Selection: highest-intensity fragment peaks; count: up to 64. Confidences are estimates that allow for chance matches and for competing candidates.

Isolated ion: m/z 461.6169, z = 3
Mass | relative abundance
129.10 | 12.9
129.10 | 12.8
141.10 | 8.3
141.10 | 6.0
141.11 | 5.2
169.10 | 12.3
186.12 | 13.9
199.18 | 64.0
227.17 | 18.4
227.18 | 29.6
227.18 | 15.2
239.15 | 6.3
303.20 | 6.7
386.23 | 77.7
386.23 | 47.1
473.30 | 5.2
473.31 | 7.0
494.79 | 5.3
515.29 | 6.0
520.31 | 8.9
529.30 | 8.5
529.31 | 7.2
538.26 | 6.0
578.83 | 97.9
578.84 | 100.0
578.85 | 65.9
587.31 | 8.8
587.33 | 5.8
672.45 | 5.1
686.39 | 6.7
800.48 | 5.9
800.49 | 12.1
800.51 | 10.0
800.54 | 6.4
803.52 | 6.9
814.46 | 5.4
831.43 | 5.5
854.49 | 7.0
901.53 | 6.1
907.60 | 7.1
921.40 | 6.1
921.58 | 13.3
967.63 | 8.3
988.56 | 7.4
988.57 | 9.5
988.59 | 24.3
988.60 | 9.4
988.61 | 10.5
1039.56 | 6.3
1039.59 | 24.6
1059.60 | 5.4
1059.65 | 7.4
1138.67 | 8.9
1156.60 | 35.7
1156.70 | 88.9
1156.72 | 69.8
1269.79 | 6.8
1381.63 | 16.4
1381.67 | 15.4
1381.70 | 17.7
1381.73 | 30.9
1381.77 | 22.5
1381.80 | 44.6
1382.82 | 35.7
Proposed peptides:
* IIPASTGAAKAVGKV [firm, 99%]
Mods: none; Elemental formula: C62H111N17O18; Monoisotopic mass: 1381.8293 Da; Mass error: -0.3 ppm; Cleavages seen: 8 of 14; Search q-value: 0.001; Protein: Glyceraldehyde-3-phosphate dehydrogenase (GAPDH, P04406); Measured neutral mass: 1381.829 Da
Peaks accounted for:
y3+	303.20
y5+	473.31
y7+	672.45
y9+	800.49
y10+	901.53
y11+	988.57
y11++	494.79
y12+	1059.60
y13++	578.84
y13+++	386.23
b2+	227.18
y13-H2O+	1138.67
a2+	199.18
precursor+	1382.82

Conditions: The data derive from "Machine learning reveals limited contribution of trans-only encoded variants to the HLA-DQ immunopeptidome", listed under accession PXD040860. Sample organism: Homo sapiens. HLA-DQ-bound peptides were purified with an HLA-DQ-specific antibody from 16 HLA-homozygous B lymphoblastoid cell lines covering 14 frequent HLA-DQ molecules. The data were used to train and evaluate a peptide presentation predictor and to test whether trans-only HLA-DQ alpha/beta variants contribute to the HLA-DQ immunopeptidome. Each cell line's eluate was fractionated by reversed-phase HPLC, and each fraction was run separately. Was there a digestion step? No, the peptides were measured without protease treatment. The instrument in this experiment was TripleTOF 5600.